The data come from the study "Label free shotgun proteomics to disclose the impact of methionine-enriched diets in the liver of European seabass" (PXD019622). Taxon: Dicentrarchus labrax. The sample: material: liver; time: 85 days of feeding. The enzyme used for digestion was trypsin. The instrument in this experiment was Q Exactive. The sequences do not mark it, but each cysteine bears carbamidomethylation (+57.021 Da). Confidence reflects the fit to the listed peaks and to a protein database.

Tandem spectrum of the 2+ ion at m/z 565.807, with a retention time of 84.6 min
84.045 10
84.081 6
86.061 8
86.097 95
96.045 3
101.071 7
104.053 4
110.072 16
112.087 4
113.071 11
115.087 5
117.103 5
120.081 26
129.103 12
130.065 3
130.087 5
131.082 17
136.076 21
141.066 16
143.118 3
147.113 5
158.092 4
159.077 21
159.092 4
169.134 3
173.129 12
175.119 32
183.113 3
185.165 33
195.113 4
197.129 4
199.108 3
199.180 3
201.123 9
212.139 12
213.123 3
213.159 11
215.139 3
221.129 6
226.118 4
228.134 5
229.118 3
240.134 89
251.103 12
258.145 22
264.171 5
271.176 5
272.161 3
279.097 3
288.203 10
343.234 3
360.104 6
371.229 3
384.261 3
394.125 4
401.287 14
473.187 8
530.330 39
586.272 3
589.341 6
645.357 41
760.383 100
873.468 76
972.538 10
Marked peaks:
ion	m/z
y1 +R	175.119
y2 +L	288.203
y3 +L	401.287
y4 +E	530.330
y5 +D	645.357
y6 +D	760.383
y7 +L	873.468
y8 +V	972.538
b2 +GT	159.077
b3 +V	258.145
b4 +L	371.229
y1-NH3	158.092
y2-NH3	271.176
y3-NH3	384.261
b2-H2O	141.066
b3-H2O	240.134
a2	131.082
a4	343.234
internal-TV-CO	173.129
internal-TV-H2O	183.113
internal-VL-CO	185.165
internal-TV	201.123
internal-VL	213.159
internal-LD	229.118
internal-DDE	360.104
internal-LDDE	473.187
immonium E-H2O	84.045
immonium L/I	86.097
immonium R-NH3	112.087
Peptide call: GTVLDDELLR [0.99]
PTMs: none
Formula: C48H83N13O18
Protein: ethanolamine kinase (LOC127352879, A0A8P4G6S4)
Measured neutral mass: 1129.599 Da
Order not fixed by the main ion series: G1-T2